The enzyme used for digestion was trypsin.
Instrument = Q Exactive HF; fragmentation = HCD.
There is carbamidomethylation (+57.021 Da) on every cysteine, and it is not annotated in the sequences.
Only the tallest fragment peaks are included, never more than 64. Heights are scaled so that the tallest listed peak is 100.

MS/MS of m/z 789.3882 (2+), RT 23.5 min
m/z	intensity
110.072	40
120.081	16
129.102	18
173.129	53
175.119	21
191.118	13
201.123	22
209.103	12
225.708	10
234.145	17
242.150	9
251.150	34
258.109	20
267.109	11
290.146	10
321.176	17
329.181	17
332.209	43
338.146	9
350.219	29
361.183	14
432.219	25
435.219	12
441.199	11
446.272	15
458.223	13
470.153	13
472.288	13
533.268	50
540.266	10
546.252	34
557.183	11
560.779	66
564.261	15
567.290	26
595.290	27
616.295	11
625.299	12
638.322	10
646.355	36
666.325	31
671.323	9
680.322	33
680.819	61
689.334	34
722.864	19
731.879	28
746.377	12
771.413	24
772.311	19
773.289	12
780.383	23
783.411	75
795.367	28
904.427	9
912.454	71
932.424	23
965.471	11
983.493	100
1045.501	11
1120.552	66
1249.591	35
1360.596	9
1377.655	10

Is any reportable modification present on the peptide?
No, none.

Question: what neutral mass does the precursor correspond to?
1576.762 Da, obtained as 2 × (m/z − 1.00728).

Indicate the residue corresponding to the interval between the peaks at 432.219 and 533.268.
The residue matching the gap of 101.049 is threonine (T), residue mass 101.048.

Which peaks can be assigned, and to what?
290.15 [y_2+ +RD]; 361.18 [y_3+ +A]; 432.22 [y_4+ +A]; 533.27 [y_5+ +T]; 646.36 [y_6+ +L]; 783.41 [y_7+ +H]; 912.45 [y_8+ +E]; 983.49 [y_9+ +A]; 1120.55 [y_10+ +H]; 560.78 [y_10++]; 1249.59 [y_11+ +E]; 625.30 [y_11++]; 1377.66 [y_12+ +Q]; 689.33 [y_12++]; 201.12 [b_2+ +SL]; 329.18 [b_3+ +Q]; 458.22 [b_4+ +E]; 595.29 [b_5+ +H]; 666.33 [b_6+ +A]; 795.37 [b_7+ +E]; 932.42 [b_8+ +H]; 1045.50 [b_9+ +L]; 722.86 [b_13++]; 965.47 [y_9-H2O+]; 616.30 [y_11-H2O++]; 680.32 [y_12-H2O++]; 680.82 [y_12-NH3++]; 441.20 [b_4-NH3+]; 173.13 [a_2+]; 567.29 [a_5+]; 638.32 [a_6+]; 904.43 [a_8+]; 780.38 [parent-H2O++]; 209.10 [int. HA]; 242.15 [int. LQ]; 251.15 [int. HL]; 258.11 [int. QE]; 267.11 [int. EH]; 338.15 [int. EHA]; 110.07 [immonium H]

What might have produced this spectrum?
SLQEHAEHLTAARD
Estimated confidence: almost certain

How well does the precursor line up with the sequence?
Against the calculated m/z of 789.3870, the error is +1.6 ppm.

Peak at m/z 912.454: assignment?
The ion at m/z 912.454 is y_8+, corresponding to the last 8 residues (EHLTAARD), charge 1+.